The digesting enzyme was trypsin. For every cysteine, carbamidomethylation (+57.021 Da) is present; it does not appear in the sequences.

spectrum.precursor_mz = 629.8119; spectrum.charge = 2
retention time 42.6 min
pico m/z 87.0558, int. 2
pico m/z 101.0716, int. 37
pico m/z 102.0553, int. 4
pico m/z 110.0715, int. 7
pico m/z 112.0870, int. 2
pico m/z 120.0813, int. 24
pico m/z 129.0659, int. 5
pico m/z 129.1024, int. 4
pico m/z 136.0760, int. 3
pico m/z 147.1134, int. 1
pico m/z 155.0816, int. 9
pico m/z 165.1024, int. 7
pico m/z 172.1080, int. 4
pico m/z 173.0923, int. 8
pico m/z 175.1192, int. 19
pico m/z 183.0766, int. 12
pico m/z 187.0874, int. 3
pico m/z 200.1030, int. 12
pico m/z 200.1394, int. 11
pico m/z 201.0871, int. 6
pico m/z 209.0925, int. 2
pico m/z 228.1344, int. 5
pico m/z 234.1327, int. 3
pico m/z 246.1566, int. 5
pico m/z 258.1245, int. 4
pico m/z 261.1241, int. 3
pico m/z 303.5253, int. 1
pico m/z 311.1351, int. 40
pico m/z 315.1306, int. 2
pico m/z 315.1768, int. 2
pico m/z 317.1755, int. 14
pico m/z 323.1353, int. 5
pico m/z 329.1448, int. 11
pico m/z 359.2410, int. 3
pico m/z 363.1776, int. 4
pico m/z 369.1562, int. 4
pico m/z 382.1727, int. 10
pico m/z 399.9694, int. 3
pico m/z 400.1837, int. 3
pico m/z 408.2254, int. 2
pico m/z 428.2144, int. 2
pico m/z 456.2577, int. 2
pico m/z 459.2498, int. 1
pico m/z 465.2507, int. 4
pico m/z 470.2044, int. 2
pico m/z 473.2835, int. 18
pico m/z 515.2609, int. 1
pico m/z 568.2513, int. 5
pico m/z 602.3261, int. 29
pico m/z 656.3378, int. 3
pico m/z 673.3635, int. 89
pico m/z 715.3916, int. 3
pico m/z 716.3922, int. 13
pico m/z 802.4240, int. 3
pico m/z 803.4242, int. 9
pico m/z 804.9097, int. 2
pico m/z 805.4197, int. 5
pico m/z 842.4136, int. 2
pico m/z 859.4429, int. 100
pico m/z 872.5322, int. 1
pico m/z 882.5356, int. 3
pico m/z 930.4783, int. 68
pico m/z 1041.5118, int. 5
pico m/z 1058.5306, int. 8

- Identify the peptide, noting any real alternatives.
  EAQAWAENLAR [0.99]

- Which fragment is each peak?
  y1 (175.1192), y2 (246.1566), y3 (359.2410), y4 (473.2835), y5 (602.3261), y6 (673.3635), y7 (859.4429), y8 (930.4783), y9 (1058.5306), b2 (201.0871), b3 (329.1448), b4 (400.1837), y4-NH3 (456.2577), y6-NH3 (656.3378), y7-NH3 (842.4136), y9-NH3 (1041.5118), b2-H2O (183.0766), b3-H2O (311.1351), b4-H2O (382.1727), b5-H2O (568.2513), a1 (102.0553), a2 (173.0923), int(AQ-CO) (172.1080), int(AQ) (200.1030), int(NL-CO) (200.1394), int(NL) (228.1344), int(AW) (258.1245), int(AEN) (315.1306), int(AENL) (428.2144), immonium N (87.0558), immonium Q (101.0716), immonium R-NH3 (112.0870)

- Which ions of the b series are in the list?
  b2, b3 and b4.

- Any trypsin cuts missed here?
  None present.

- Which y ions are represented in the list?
  y1, y2, y3, y4, y5, y6, y7, y8 and y9.

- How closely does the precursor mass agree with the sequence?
  Since the calculated m/z is 629.8124, the error works out to -0.8 ppm.